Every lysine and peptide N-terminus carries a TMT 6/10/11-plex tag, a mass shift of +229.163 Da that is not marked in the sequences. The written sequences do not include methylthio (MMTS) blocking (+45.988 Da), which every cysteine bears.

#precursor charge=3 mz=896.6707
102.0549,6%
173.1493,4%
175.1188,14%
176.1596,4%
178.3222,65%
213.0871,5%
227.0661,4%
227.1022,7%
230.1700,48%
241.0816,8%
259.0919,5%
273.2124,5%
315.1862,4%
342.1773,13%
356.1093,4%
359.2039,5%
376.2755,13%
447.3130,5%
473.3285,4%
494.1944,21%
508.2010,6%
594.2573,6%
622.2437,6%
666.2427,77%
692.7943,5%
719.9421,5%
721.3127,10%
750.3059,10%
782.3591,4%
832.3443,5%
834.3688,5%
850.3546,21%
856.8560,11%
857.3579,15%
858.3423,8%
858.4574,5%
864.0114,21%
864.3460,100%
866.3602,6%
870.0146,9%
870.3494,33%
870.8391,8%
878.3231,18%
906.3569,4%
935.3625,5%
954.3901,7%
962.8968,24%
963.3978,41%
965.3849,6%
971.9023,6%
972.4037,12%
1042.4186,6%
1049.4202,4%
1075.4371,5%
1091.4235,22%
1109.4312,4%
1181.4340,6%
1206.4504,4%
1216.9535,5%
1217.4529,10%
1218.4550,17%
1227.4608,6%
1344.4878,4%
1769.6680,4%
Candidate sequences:
- CDGDPDCKDGS(ph)DEVNCPSR, 0.99
Modifications: phosphorylation on S11
Molecular formula: C94[13C]8H165N26[15N]2O42PS6
Calculated mass: 2686.9907 Da
Precursor mass error: -0.2 ppm
Explained intensity: 51%
Bonds covered: 12 of 18
Protein match: Very low-density lipoprotein receptor (Vldlr, P98156)
Species: Mus musculus
Residues the ladder does not order: C1-D2, G3-D4, P5-D6, C7-K8, G10-S11, P17-S18
Annotated peaks: imm E = 102.0549; y1 = 175.1188; tag ion = 230.1700; y3-NH3 = 342.1773; y3 = 359.2039; b2 = 494.1944; y4 = 508.2010; y5 = 622.2437; b4 = 666.2427; b8^2+ = 692.7943; y6 = 721.3127; b9^2+ = 750.3059; y12-H3PO4^2+ = 782.3591; y7-H2O = 832.3443; internal PDCKD = 834.3688; y7 = 850.3546; y13-H3PO4^2+ = 856.8560; y13-H3PO4^2+ isotope = 857.3579; precursor-H3PO4^3+ = 864.0114; b12-H3PO4^2+ = 870.8391; b6 = 878.3231; b13-H3PO4^2+ = 935.3625; y15-H3PO4^2+ = 962.8968; y15-H3PO4^2+ isotope = 963.3978; y8 = 965.3849; y10-H3PO4 = 1091.4235; y11-H3PO4 = 1206.4504

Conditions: The sample was taken from Mus musculus. Experimental condition: strain: C57BL/6J; material: quadriceps muscle; extract: TiO2 phosphopeptide enrichment (acetyl-lysine flow-through); sex: female; mixed groups: young, aged, aged + Corylin, pooled reference. Digestion was done with trypsin. Recorded on Orbitrap Fusion Lumos.